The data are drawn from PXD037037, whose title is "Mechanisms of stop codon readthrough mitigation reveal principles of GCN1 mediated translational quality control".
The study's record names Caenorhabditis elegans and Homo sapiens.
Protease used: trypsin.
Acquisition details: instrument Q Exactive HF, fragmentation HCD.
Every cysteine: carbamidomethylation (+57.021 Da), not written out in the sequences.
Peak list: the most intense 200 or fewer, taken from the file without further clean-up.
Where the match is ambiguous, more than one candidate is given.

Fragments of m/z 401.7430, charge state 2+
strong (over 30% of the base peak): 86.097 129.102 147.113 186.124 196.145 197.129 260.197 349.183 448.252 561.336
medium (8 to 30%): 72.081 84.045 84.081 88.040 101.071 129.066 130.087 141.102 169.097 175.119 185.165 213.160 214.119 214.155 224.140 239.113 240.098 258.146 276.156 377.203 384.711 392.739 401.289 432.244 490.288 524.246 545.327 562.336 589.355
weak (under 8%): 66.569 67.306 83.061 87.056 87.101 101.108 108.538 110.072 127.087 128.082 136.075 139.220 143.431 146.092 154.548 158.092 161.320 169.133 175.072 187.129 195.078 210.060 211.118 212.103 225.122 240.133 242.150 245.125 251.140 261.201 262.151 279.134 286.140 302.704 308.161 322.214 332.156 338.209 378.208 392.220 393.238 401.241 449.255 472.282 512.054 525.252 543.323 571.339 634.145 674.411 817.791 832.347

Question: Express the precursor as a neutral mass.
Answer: Subtract 1.00728 from the m/z and multiply the result by 2: 801.471 Da.

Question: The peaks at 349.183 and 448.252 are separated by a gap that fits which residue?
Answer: That is a gap of 99.069, so it matches valine (V) (residue mass 99.068).

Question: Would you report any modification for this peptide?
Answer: No modification to report.

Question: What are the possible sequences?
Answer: QIIVSSR
Confidence: 99%
Alternative assignments: -

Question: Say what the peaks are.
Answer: 72.081 immonium V, 84.045 immonium Q-NH3, 86.097 immonium L/I, 87.101 immonium L/I isotope, 101.071 a1, 158.092 y1-NH3, 175.119 y1, 214.155 a2, 224.140 b2-H2O, 225.122 b2-NH3, 242.150 b2, 245.125 y2-NH3, 262.151 y2, 332.156 y3-NH3, 338.209 b3-NH3, 349.183 y3, 392.739 parent-H2O++, 393.238 parent-H2O++ isotope, 448.252 y4, 449.255 y4 isotope, 543.323 y5-H2O, 561.336 y5, 562.336 y5 isotope

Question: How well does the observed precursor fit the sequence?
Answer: Compared with the calculated m/z (401.7427), the error amounts to +0.7 ppm.

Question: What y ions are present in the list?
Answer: y1, y2, y3, y4 and y5.

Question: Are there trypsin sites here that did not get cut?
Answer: None present.